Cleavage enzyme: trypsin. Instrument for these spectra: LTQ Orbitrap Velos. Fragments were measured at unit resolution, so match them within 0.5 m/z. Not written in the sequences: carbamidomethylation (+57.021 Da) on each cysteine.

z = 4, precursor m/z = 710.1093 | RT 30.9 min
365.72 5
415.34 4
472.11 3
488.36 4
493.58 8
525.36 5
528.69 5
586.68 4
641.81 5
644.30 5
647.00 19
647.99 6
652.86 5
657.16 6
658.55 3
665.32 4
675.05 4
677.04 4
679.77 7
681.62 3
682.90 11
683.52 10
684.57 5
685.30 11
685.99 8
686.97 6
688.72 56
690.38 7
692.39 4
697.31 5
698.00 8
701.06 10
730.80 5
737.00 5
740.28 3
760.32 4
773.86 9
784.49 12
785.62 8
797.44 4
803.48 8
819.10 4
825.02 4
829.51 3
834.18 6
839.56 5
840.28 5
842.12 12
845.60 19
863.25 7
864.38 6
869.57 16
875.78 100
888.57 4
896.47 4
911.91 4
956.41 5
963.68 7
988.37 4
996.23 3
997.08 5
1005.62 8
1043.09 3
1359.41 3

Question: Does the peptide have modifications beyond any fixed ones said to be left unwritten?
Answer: No modification to report.

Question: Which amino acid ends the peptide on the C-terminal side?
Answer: The residue is arginine (R).

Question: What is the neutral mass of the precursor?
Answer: Using (m/z − 1.00728) × 4, the mass is 2836.408 Da.

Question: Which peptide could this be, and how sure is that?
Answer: NVTDSLRESEIDKATEHKHTLEER (98%)

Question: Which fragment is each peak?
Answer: 784.49 y6, 785.62 y6 M+1, 803.48 y20+++, 842.12 y21+++, 845.60 b22+++ or y14-NH3++, 869.57 y22-H2O+++, 875.78 y22+++, 963.68 b17++